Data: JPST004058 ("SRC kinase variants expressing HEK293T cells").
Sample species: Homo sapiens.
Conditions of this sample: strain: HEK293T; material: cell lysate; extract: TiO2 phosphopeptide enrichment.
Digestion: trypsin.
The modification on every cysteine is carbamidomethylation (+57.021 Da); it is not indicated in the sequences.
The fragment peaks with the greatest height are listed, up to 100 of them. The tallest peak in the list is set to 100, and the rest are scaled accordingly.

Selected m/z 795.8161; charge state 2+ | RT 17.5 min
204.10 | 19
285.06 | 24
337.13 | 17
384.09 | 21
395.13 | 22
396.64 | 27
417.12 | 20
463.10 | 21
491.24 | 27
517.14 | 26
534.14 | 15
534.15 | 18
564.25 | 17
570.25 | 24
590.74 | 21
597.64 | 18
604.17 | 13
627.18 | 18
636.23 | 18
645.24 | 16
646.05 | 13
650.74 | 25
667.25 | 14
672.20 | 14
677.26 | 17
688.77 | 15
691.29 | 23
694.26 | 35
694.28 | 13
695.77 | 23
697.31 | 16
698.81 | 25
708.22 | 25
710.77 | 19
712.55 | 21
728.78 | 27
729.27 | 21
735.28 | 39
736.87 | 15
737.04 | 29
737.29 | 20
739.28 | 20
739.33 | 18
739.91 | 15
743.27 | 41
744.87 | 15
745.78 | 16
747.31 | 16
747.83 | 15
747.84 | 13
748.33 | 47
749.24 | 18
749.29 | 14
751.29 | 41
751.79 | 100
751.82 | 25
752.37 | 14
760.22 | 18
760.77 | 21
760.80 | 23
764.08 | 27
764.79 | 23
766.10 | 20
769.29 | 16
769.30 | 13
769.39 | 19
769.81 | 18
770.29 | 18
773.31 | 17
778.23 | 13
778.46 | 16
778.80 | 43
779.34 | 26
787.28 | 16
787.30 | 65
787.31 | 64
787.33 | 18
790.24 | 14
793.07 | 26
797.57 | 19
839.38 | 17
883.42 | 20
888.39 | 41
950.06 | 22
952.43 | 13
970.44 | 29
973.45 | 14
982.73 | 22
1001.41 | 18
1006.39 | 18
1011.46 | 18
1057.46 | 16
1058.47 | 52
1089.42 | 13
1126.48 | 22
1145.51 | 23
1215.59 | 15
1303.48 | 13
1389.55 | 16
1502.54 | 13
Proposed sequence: WTGHGGTVSSSSY[Phospho]NA
Posterior probability: 0.95
Close rivals: -
Error: +1.8 ppm; Bonds covered: 7 of 14; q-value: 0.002; Organism: Homo sapiens; Residues the ladder does not order: W1-T2, G3-T7, V8-S9, S12-Y13
Peak identities: 204.10 y2 | 534.15 y4 | 604.17 y5-NH3 | 694.26 b13²⁺ | 697.31 b7 | 708.22 y6 | 751.29 b14²⁺ | 778.23 y7-NH3 | 787.30 parent-NH3²⁺ | 883.42 b9 | 952.43 b10-H2O | 970.44 b10 | 1057.46 b11 | 1126.48 b12-H2O | 1303.48 y13